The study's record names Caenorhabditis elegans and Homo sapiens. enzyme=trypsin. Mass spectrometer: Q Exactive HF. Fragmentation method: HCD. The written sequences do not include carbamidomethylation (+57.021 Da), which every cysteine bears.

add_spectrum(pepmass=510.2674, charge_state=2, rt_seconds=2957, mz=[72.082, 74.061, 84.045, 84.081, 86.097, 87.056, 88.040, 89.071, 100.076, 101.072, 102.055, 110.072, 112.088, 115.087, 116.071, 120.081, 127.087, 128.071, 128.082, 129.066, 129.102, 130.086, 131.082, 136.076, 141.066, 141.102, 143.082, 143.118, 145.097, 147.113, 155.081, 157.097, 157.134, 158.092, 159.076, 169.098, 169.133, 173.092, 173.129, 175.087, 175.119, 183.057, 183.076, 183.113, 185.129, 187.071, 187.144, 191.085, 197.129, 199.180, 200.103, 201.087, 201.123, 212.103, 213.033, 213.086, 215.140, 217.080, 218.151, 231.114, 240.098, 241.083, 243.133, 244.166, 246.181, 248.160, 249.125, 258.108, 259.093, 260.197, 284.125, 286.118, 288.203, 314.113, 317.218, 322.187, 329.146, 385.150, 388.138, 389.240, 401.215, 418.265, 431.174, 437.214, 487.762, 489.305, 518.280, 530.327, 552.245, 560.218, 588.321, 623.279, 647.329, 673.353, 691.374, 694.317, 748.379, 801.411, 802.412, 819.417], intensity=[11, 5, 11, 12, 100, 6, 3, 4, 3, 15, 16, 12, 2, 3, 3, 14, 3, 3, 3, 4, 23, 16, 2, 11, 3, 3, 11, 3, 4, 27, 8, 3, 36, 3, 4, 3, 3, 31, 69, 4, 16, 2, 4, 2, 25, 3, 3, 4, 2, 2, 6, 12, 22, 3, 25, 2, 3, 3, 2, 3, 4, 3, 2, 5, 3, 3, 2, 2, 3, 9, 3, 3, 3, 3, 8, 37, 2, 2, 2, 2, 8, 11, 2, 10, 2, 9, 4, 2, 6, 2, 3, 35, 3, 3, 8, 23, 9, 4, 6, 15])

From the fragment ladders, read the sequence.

Precursor (2+) at m/z 510.2674: neutral mass 1018.520 Da.

y series | from C-terminus | start H2O + H+ (19.018):
y1 147.113: +128.095 = K
y2 260.197: +113.084 = L/I
y3 389.240: +129.043 = E
y4 518.280: +129.040 = E
y5 647.329: +129.049 = E
y6 748.379: +101.050 = T
y7 819.417: +71.038 = A
Subtract the last y ion from the whole peptide (MH+): 200.11 = a gap that fits L/I + S, or T + V (order open)

Result: <200.11>ATEEELK, incomplete where a mass is shown. Mass does not tell L from I, so L stands for either.

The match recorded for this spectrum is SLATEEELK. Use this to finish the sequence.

SL accounts for the 200.11 gap (calc. 200.116).
Calculated mass 1018.518 Da; observed 1018.520 Da.

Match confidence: 99%
Marked peaks:
147.113  y1
260.197  y2
389.240  y3
518.280  y4
647.329  y5
748.379  y6
819.417  y7
201.123  b2
129.102  y1-H2O
130.086  y1-NH3
801.411  y7-H2O
183.113  b2-H2O
173.129  a2
244.166  a3
388.138  EEE internal
431.174  ATEE internal
74.061  immonium T
84.045  immonium E-H2O
84.081  immonium K-NH3
86.097  immonium L/I
102.055  immonium E